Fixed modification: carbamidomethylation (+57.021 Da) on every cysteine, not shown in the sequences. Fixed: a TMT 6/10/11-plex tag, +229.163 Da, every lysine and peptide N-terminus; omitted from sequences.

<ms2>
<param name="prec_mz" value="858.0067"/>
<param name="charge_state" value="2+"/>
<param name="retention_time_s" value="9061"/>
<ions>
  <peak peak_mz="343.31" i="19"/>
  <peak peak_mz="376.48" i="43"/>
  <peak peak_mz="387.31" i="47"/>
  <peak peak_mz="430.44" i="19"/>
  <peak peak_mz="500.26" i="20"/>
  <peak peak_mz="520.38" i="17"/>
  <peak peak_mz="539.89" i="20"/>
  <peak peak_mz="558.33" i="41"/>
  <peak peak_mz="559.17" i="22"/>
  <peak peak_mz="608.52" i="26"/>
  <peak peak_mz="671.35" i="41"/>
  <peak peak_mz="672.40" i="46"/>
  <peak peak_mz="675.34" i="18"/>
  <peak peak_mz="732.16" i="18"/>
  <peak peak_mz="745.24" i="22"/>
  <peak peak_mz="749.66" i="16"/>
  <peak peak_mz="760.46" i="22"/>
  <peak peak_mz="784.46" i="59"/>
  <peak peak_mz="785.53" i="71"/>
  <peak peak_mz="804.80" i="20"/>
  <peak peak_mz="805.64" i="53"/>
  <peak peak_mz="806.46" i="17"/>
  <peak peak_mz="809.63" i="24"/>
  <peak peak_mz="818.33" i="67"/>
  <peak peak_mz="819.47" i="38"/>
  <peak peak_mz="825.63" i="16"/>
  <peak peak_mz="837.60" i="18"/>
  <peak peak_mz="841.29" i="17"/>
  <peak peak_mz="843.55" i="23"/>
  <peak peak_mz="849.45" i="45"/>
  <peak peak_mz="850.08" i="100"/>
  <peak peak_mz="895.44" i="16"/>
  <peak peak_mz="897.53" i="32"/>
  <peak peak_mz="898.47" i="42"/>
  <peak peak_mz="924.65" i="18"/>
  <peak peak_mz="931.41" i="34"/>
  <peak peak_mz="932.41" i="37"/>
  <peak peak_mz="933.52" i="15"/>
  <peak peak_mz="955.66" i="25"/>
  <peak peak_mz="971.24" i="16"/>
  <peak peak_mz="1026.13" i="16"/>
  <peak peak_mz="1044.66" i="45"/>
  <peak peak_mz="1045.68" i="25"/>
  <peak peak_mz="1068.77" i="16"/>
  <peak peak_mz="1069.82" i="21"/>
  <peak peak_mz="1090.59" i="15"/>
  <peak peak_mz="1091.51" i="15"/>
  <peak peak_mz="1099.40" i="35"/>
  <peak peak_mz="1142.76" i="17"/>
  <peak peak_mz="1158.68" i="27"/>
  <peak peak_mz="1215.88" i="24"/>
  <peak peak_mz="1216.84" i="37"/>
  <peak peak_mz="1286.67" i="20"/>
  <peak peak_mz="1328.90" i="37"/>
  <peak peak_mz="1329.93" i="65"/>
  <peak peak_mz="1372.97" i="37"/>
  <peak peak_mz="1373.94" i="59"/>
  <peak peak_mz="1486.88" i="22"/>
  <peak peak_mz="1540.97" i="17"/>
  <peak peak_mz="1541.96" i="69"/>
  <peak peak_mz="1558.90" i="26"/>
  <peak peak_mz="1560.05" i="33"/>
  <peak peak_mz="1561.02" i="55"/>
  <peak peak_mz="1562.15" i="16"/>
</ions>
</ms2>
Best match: LSQLLIGNFIPDR [very high, 99%]
Calculated monoisotopic mass: 1713.9980 Da
Mass error: +0.5 ppm
Matched intensity: 31%
Protein match: Kinesin-like protein (PAPYR_5627, A0ABQ8UHD6)
Organism: Paratrimastix pyriformis
Neutral mass: 1713.999 Da
Ions assigned: 818.33 y7, 784.46 b5, 387.31 y3, 1044.66 y9, 558.33 b3, 671.35 b4, 819.47 y7 13C, 1328.90 b10, 1372.97 y12, 931.41 y8, 897.53 b6, 1045.68 y9 13C, 1215.88 b9, 500.26 y4, 430.44 b2, 343.31 b1, 1540.97 b12, 1068.77 b8

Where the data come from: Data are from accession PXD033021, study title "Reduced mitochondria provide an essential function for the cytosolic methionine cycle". organism=Paratrimastix pyriformis. Sample details: material: cells; tmt channels: differential centrifugation subcellular fractions (LOPIT). Proteolytic enzyme: trypsin. The mass spectrometer used was Orbitrap Fusion, with CID as the fragmentation method. The fragment scans are low resolution (about ±0.5 m/z).